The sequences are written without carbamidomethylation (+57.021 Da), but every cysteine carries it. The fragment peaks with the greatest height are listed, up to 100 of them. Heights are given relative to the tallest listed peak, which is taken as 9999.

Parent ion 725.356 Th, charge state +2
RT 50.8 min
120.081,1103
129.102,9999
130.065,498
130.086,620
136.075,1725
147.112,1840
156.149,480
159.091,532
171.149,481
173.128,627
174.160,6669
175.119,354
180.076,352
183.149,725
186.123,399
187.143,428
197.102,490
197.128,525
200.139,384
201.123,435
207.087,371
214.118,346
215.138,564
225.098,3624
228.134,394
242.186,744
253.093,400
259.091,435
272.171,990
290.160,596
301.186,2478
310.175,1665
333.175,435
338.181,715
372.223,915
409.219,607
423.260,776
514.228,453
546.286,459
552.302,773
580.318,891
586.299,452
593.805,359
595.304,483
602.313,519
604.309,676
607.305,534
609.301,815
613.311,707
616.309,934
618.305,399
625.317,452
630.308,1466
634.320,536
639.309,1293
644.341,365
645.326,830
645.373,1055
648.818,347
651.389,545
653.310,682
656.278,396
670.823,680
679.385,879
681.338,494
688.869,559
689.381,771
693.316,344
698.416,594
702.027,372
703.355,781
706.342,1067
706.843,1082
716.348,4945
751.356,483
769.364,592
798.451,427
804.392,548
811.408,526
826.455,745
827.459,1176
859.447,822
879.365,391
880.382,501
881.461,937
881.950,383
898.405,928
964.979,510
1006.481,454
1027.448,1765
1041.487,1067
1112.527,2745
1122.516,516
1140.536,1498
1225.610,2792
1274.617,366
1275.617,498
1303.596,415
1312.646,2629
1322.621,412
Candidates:
  HSIACSLEELYK (confidence 99%)
PTMs: only the fixed ones
Elemental formula: C63H100N16O21S
Matched intensity: 48%
Residues whose order the peaks leave open: none
Annotated peaks:
m/z 129.102: y1-18
m/z 130.086: y1-17
m/z 136.075: Imm-Y
m/z 147.112: y1
m/z 197.102: a2
m/z 207.087: b2-18
m/z 225.098: b2
m/z 310.175: y2
m/z 338.181: b3
m/z 409.219: b4
m/z 423.260: y3
m/z 514.228: b9(2+)
m/z 552.302: y4
m/z 604.309: y10-18(2+)
m/z 613.311: y10(2+)
m/z 656.278: b6
m/z 681.338: y5
m/z 716.348: p-18(2+)
m/z 751.356: b7-18
m/z 769.364: b7
m/z 881.461: y7
m/z 898.405: b8
m/z 1027.448: b9
m/z 1041.487: y8
m/z 1112.527: y9
m/z 1122.516: b10-18
m/z 1140.536: b10
m/z 1225.610: y10
m/z 1303.596: b11
m/z 1312.646: y11

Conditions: The sample is from Candida albicans. The sample: strain: SC5314; material: biofilm-derived extracellular vesicles; medium: RPMI 1640 with HEPES; time: 48 h biofilm growth. The digesting enzyme was trypsin. Acquisition was done on Q Exactive HF.